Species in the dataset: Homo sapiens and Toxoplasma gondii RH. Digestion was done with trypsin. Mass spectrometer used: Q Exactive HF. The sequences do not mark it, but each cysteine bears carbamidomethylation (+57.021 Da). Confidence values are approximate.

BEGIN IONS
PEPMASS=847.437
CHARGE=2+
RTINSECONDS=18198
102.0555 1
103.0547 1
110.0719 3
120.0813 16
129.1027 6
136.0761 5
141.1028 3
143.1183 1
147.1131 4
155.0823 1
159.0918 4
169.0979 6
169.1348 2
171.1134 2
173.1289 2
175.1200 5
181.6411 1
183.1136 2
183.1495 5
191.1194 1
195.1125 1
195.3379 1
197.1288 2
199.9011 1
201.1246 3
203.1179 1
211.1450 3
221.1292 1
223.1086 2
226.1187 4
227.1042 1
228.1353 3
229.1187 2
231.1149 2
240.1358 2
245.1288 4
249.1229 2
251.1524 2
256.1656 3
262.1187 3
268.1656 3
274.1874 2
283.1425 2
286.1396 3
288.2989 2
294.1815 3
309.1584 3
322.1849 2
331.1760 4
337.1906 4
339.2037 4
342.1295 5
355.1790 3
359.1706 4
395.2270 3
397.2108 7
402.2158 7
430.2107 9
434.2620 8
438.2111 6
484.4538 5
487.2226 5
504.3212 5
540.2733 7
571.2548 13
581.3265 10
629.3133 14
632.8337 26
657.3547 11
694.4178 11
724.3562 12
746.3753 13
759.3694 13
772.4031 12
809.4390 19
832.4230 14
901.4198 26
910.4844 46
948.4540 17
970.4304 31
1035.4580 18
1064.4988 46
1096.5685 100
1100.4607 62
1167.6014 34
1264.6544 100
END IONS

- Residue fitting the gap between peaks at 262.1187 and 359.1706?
  They sit 97.0519 apart, and that matches proline (P) (residue mass 97.0528).

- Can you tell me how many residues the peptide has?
  Length: 16 residues.

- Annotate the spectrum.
  1096.5685 y9, 1264.6544 y11, 910.4844 y8, 1167.6014 y10, 632.8337 y11++, 809.4390 y7, 120.0813 Imm-F, 571.2548 internal PAWTD, 694.4178 y6, 581.3265 y5, 430.2107 b5, 434.2620 y4, 402.2158 a5, 540.2733 y9-NH3++, 169.0979 internal PA, 129.1027 y1-H2O, 245.1288 internal FP, 159.0918 Imm-W, 359.1706 b4, 331.1760 a4, 147.1131 y1, 141.1028 internal PA-CO, 201.1246 internal SL, 355.1790 internal PAW, 262.1187 b3, 183.1136 internal SL-H2O, 173.1289 internal SL-CO, 229.1187 internal DI, 240.1358 internal APA

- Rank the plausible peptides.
    GGFPAPAWTDIFSLSK, confident, 99%

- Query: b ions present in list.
  b3, b4 and b5.

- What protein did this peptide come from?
  Phospholipase/carboxylesterase (TGVEG_228290, V5BB34, Toxoplasma gondii), residues 274 to 289; it is shared, with other genes numbering 1.

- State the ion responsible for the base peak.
  The ion y9 accounts for m/z 1096.5685: the last 9 residues (WTDIFSLSK), charge 1+.

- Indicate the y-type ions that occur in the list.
  y1, y4, y5, y6, y7, y8, y9, y10 and y11.